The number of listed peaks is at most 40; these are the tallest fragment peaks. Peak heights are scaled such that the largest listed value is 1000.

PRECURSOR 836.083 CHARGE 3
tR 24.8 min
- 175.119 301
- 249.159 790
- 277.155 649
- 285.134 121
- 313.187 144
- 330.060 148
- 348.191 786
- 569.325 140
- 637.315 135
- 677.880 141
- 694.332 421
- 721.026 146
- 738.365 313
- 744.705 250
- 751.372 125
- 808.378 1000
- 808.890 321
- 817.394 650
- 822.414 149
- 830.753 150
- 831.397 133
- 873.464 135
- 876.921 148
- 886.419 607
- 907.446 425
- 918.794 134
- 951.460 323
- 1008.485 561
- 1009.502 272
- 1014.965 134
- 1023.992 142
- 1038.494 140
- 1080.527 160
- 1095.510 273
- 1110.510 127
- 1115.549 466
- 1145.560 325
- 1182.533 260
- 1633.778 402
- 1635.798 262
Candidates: {"IYALQFHPEVYHTVNGPAMYR": "firm, 99%"}
Elemental formula: C117H168N30O30S; Calculated mass: 2505.2263 Da; Explained intensity: 62%; Cleavages seen: 10 of 20; Source protein: GMP synthase [glutamine-hydrolyzing] (guaA, B8GVI7); Stretches of unproven order: I1-Y2, L4-H7, P8-Y11, P17-Y20
Assignments:
808.378,y7
249.159,a2
348.191,b3
817.394,y14^2
277.155,b2
1008.485,y9
1115.549,y19^2
907.446,y8
694.332,y6
1633.778,y14
1145.560,y10
175.119,y1
876.921,y15-H2O^2
313.187,int(ALQ)
637.315,y5
873.464,b7
1014.965,y17-NH3^2
285.134,int(FH)

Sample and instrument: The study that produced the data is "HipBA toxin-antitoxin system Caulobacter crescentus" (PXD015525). Organism(s): Caulobacter vibrioides NA1000. Cells lysed by pressure disruption, TCA/acetone protein precipitation, Lys-C/trypsin digestion, SCX fractionation, Fe-IMAC phosphopeptide enrichment; nano-LC C18 reversed phase, Q Exactive data-dependent MS/MS, positive mode. The protease here was trypsin. Instrument: Q Exactive; fragmentation: HCD.